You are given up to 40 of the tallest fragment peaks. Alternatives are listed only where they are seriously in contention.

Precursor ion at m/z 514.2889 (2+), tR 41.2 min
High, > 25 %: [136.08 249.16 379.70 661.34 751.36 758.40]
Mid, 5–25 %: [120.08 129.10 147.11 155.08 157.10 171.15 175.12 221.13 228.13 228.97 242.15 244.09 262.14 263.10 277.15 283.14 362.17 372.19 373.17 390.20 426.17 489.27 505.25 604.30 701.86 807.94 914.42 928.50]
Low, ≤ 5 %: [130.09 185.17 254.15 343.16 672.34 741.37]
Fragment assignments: a2 = 129.10; b2 = 157.10; y1 = 175.12; internal PGV = 254.15; y7^2 = 379.70; y4 = 505.25; y6 = 661.34; y7-NH3 = 741.37; y7 = 758.40; y9 = 928.50
Hits:
  VGLPGVQAMR	99%
Monoisotopic mass: 1026.5644 Da; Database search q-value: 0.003; Observed mass: 1026.563 Da; Order not fixed by the main ion series: G5-V6, Q7-M9

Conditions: Conditions of this sample: organism: Metallosphaera javensis and Candidatus Micrarchaeota ARM-1; material: whole cells; treatment: co-culture with symbiont ARM-1. The digesting enzyme was trypsin. Data were collected with HCD fragmentation on Orbitrap Exploris 480.